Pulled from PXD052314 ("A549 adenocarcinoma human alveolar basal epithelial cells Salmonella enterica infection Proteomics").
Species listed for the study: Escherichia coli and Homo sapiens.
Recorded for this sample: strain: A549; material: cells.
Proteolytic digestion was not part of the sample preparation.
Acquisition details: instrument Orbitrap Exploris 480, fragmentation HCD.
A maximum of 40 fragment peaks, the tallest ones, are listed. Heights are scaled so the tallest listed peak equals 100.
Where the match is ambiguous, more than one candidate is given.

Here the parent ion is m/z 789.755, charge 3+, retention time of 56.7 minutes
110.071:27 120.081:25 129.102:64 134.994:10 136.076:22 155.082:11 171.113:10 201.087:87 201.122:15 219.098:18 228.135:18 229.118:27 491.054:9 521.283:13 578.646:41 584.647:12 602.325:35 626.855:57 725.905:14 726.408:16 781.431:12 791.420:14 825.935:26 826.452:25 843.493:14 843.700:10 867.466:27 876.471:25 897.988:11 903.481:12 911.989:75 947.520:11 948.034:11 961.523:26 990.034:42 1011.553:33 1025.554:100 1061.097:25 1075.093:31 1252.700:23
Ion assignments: b20^2+ at 1025.554, y2-H2O at 201.087, b17^2+ at 911.989, b11^2+ at 626.855, b19^2+ at 990.034, b21^2+ at 1075.093, int VE at 229.118, b16-H2O^2+ at 867.466, b18^2+ at 961.523, b16^2+ at 876.471, b11 at 1252.700, int AVG at 228.135, y2 at 219.098, b13^2+ iso1 at 726.408, int VE-CO at 201.122, b13^2+ at 725.905, b17-NH3^2+ at 903.481, int AV at 171.113
Putative peptide: ELRRLAPITSDPTEATAVGAVEA 90%
Elemental formula: C101H171N29O36; Calculated monoisotopic mass: 2366.2442 Da; Precursor neutral mass: 2366.243 Da; Residues the ladder does not order: E1-D11, P12-T13, E14-T16, E22-A23